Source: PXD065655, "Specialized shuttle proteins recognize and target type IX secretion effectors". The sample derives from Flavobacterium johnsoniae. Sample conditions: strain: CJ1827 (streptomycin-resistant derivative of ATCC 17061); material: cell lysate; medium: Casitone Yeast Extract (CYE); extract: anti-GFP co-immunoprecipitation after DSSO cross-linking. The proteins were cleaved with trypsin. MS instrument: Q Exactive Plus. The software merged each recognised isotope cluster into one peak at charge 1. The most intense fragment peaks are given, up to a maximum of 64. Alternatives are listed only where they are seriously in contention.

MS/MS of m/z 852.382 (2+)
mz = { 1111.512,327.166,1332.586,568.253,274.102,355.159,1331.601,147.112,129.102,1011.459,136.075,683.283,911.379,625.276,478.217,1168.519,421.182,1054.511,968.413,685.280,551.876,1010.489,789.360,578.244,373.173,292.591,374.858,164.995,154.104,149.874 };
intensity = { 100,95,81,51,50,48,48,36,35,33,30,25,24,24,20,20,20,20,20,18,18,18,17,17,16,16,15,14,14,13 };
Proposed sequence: ESGVYTVE(cam)VDFGGC(cam)K
Probability correct: 0.65
Annotation: 568.253 y5, 274.102 b3, 355.159 b4-H2O, 1331.601 y11, 147.112 y1, 129.102 y1-H2O, 136.075 immonium Y, 683.283 y6, 1168.519 y10, 421.182 y4, 968.413 y8, 373.173 b4